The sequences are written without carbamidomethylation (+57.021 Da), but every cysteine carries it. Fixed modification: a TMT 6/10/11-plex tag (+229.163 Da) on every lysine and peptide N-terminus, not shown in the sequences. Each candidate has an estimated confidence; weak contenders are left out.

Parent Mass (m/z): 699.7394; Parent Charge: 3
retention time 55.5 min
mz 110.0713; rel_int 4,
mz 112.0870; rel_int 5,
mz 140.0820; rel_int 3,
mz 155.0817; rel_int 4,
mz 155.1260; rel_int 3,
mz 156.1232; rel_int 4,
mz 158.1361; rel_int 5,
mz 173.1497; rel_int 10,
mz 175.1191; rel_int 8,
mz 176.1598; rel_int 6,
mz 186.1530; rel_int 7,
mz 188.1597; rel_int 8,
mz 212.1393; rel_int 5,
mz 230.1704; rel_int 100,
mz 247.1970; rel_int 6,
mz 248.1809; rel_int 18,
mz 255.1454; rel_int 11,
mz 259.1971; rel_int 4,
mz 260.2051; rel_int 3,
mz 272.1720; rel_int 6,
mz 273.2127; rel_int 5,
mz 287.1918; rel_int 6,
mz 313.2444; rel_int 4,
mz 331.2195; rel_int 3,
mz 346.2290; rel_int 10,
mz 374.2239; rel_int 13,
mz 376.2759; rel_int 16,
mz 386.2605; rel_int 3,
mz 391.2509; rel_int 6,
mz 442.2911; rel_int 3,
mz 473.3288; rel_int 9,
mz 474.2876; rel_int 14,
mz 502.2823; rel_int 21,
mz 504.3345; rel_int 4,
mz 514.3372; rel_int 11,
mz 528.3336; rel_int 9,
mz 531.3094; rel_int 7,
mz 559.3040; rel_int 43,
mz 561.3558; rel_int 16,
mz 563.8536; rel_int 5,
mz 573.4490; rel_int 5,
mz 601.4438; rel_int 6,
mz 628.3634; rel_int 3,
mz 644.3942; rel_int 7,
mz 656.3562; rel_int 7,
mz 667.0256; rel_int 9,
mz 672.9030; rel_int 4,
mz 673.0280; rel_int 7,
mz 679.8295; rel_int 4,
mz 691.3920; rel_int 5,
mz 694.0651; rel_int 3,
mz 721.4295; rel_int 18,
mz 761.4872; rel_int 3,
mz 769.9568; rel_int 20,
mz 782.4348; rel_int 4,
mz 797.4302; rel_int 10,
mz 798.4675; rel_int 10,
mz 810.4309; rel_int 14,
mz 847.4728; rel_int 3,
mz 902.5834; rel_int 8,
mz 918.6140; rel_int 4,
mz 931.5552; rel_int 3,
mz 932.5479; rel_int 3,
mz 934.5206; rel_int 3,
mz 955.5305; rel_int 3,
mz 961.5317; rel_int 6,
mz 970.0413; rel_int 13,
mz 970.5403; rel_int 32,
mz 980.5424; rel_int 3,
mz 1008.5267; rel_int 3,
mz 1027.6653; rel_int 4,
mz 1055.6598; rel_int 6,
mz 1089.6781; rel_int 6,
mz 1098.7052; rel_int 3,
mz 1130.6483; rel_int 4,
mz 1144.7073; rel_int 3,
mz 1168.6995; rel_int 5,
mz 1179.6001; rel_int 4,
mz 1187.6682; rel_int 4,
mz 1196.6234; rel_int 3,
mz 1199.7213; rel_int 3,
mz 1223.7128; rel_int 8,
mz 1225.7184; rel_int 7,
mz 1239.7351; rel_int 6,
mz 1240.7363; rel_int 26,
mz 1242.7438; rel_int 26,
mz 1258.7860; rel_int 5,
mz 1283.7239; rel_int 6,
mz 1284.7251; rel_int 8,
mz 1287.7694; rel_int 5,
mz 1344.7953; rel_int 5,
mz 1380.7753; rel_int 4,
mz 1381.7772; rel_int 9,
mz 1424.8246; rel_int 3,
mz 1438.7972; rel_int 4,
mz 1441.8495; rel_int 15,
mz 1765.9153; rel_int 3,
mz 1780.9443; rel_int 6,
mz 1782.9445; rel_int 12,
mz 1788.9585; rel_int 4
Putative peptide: GSQGPPGPTGNKGQK (99%)
Mods: only the fixed ones; Formula: C82[13C]12H156N23[15N]3O27; Calculated monoisotopic mass: 2096.1947 Da; Precursor error: +0.8 ppm; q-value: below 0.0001; From protein: Collectin-12 (Colec12, Q8K4Q8); Taxon: Mus musculus; Order not shown by the fragments: P8-T9, G10-N11
Labelled peaks:
whole tag 230.1704
a1 259.1971
b1 287.1918
a2 346.2290
b2 374.2239
y1 376.2759
a3 474.2876
b3 502.2823
y2 504.3345
a4 531.3094
b4 559.3040
y3 561.3558
a5 628.3634
y8²⁺ 644.3942
b5 656.3562
y9²⁺ 672.9030
parent-NH3³⁺ 694.0651
y10²⁺ 721.4295
y11²⁺ 769.9568
a7 782.4348
y12²⁺ 798.4675
b7 810.4309
y4 918.6140
a9 980.5424
b9 1008.5267
y6 1089.6781
b11 1179.6001
y8 1287.7694
y9 1344.7953
y10-NH3 1424.8246
y10 1441.8495

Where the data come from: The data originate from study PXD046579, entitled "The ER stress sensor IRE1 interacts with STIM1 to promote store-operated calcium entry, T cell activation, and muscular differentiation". The sample was prepared from Mus musculus. Lysis, trypsin digestion, TMT labelling, pooling, Fe-NTA phosphopeptide enrichment; nanoLC C18 180 min gradient on Orbitrap Fusion Lumos, DDA with HCD MS2 in Orbitrap. Sample details: strain: mouse embryonic fibroblasts; material: cells; medium: 25 mM glucose medium; extract: Fe-NTA phosphopeptide enrichment; mixed genotypes: IRE1 knockout and IRE1 knockout with IRE1-HA re-expression. The proteins had been digested by trypsin. Run on Orbitrap Fusion Lumos, fragmented with HCD.